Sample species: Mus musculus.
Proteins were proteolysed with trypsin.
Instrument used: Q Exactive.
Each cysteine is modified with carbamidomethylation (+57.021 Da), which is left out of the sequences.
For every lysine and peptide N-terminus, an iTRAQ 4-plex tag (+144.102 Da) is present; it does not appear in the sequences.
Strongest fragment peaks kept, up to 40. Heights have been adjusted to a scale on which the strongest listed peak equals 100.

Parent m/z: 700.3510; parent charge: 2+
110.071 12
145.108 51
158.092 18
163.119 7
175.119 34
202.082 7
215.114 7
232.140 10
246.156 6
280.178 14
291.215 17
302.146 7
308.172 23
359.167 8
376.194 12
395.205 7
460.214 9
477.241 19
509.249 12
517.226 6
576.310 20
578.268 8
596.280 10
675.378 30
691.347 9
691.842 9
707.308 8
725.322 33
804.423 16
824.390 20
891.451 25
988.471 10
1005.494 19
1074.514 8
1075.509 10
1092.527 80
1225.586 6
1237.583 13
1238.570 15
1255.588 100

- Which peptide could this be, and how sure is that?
  YSNSEVVTGSGR (0.99)

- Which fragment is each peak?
  175.119: y1
232.140: y2
376.194: y4
477.241: y5
576.310: y6
675.378: y7
804.423: y8
891.451: y9
1005.494: y10
1092.527: y11
308.172: b1
395.205: b2
509.249: b3
596.280: b4
725.322: b5
824.390: b6
1225.586: b11
158.092: y1-NH3
215.114: y2-NH3
302.146: y3-NH3
359.167: y4-NH3
460.214: y5-NH3
988.471: y10-NH3
1074.514: y11-H2O
1075.509: y11-NH3
578.268: b4-H2O
707.308: b5-H2O
280.178: a1
691.347: p-H2O(2+)
691.842: p-NH3(2+)
202.082: SN internal
145.108: whole tag

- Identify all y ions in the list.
  y1, y2, y4, y5, y6, y7, y8, y9, y10 and y11.

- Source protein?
  Cytoplasmic FMR1-interacting protein 1 (Cyfip1, Q7TMB8), residues 366 to 377.